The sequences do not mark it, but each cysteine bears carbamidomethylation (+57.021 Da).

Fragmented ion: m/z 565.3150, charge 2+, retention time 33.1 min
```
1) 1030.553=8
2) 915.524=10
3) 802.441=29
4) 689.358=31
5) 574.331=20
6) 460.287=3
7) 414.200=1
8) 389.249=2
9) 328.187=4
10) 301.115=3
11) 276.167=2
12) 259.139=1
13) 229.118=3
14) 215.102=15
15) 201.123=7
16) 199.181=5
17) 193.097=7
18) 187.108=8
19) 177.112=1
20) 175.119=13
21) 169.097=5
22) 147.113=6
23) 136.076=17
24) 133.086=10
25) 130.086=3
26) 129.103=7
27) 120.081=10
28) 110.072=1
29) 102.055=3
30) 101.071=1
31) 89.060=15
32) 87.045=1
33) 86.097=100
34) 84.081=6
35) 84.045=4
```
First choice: VDILDNALTR, 99%
Calculated monoisotopic mass: 1128.6139 Da
Precursor error: +1.4 ppm
Share of listed intensity explained: 72%
Bonds covered: 9 of 9
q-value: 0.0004
From protein: Mitochondrial ATP-dependent zinc metallopeptidase (LMXM_33_1060, E9B4S8)
Position in protein: 318-327
Protein's organism: Leishmania mexicana
Measured neutral mass: 1128.615 Da
Assignments: 86.097 [immonium L/I] | 175.119 [y_1] | 187.108 [a_2] | 201.123 [internal DI-CO] | 215.102 [b_2] | 229.118 [internal DI] | 259.139 [y_2-NH3] | 276.167 [y_2] | 301.115 [internal DNA] | 328.187 [b_3] | 389.249 [y_3] | 414.200 [internal LDNA] | 460.287 [y_4] | 574.331 [y_5] | 689.358 [y_6] | 802.441 [y_7] | 915.524 [y_8] | 1030.553 [y_9]

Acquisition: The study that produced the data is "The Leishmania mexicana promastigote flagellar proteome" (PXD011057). Sampled organism(s): Leishmania mexicana MHOM/GT/2001/U1103. The study defines the protein composition of the Leishmania mexicana promastigote flagellum. Promastigotes were deflagellated by calcium shock and mechanical shearing; isolated flagella and deflagellated cell bodies were each split into detergent-soluble and detergent-insoluble fractions, and the four fractions were compared by label-free spectral index quantitation (SINQ) to find proteins enriched in each. Conditions of this sample: run type: fraction series; time: promastigote stage; material: deflagellated cell bodies; extract: detergent-soluble (1% octylglucoside supernatant); fraction: gel slice 3. Digest: trypsin. Source instrument: Q Exactive.